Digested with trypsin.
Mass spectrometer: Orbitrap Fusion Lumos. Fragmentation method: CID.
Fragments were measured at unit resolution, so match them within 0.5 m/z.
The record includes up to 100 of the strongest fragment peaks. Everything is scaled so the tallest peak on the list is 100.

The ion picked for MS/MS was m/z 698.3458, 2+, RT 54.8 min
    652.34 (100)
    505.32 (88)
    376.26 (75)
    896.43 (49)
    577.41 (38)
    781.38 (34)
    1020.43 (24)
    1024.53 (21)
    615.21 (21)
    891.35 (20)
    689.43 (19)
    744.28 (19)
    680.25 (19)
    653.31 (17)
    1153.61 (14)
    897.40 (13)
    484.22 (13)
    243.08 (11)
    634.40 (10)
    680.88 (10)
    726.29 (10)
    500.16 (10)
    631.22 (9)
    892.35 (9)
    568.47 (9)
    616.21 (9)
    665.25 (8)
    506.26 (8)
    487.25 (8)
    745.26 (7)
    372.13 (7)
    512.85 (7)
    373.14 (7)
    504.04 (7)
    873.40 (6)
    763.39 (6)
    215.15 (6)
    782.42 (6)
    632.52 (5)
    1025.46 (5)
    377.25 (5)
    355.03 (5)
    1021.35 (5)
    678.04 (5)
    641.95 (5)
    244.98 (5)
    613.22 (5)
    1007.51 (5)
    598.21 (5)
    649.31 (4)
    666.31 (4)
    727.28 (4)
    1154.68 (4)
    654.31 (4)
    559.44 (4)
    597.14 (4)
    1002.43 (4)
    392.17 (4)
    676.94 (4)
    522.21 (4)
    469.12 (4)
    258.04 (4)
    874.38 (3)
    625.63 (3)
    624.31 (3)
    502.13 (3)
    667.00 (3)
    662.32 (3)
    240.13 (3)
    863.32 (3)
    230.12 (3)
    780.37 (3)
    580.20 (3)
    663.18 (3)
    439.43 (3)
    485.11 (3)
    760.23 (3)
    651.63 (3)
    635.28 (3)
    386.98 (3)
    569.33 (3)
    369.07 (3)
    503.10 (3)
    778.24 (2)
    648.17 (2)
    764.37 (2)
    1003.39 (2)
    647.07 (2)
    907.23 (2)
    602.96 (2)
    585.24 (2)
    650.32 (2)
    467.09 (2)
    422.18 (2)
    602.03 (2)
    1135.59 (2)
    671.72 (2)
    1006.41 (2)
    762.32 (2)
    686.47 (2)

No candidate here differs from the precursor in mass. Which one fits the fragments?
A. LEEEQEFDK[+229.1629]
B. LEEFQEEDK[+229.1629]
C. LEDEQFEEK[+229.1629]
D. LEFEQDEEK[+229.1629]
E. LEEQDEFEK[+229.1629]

The answer is E, LEEQDEFEK[+229.1629].

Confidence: 99%
Matched peaks: 215.15 is a2 | 243.08 is b2 | 372.13 is b3 | 376.26 is y1 | 377.25 is y1 isotope | 487.25 is y2-18 | 500.16 is b4 | 505.32 is y2 | 506.26 is y2 isotope | 568.47 is y7-18^2+ | 577.41 is y7^2+ | 597.14 is b5-18 | 598.21 is b5-17 | 615.21 is b5 | 616.21 is b5 isotope | 634.40 is y3-18 | 652.34 is y3 | 653.31 is y3 isotope | 689.43 is precursor-18^2+ | 726.29 is b6-18 | 744.28 is b6 | 745.26 is b6 isotope | 763.39 is y4-18 | 781.38 is y4 | 782.42 is y4 isotope | 873.40 is b7-18 | 891.35 is b7 | 892.35 is b7 isotope | 896.43 is y5 | 897.40 is y5 isotope | 1002.43 is b8-18 | 1007.51 is y6-17 | 1020.43 is b8 | 1021.35 is b8 isotope | 1024.53 is y6 | 1025.46 is y6 isotope | 1135.59 is y7-18 | 1153.61 is y7 | 1154.68 is y7 isotope